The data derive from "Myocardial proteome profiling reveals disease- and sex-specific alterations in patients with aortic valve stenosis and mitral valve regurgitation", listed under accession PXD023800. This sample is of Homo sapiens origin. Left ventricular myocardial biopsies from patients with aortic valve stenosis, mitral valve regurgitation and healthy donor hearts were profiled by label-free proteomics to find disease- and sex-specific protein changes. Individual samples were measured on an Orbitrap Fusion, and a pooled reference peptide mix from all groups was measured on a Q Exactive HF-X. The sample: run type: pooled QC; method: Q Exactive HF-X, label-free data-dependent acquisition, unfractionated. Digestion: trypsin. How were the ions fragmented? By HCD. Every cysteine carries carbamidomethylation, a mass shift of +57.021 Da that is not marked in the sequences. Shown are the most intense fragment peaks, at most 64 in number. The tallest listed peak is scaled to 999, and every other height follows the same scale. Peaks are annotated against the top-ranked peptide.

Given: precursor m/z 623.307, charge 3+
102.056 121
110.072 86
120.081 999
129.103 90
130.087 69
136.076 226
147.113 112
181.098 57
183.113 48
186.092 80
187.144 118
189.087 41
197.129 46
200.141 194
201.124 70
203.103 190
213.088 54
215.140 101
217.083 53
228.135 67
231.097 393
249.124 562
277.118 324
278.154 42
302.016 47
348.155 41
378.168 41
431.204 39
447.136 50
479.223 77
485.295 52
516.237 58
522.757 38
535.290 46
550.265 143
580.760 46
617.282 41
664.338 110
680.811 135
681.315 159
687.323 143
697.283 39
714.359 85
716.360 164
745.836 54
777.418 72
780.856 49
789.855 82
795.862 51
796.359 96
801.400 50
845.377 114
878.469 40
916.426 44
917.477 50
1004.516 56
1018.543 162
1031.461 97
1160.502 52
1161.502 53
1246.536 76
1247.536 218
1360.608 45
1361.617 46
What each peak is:
- 147.113: y1 +K
- 278.154: y2 +M
- 535.290: y5 +ASV
- 664.338: y6 +E
- 777.418: y7 +I
- 878.469: y8 +T
- 215.140: b2 +TI
- 714.359: b6
- 431.204: b7^2 +M(ox)
- 129.103: y1-H2O
- 130.087: y1-NH3
- 197.129: b2-H2O
- 187.144: a2
- 102.056: immonium E
Interpretation: TIRPMDM(ox)ETIEASVMK (85%)
PTMs: oxidation on M7
Molecular formula: C77H134N20O27S3
Theoretical neutral mass: 1866.8889 Da
Matched intensity: 15%
Backbone bonds with an ion: 9 of 15
Measured neutral mass: 1866.899 Da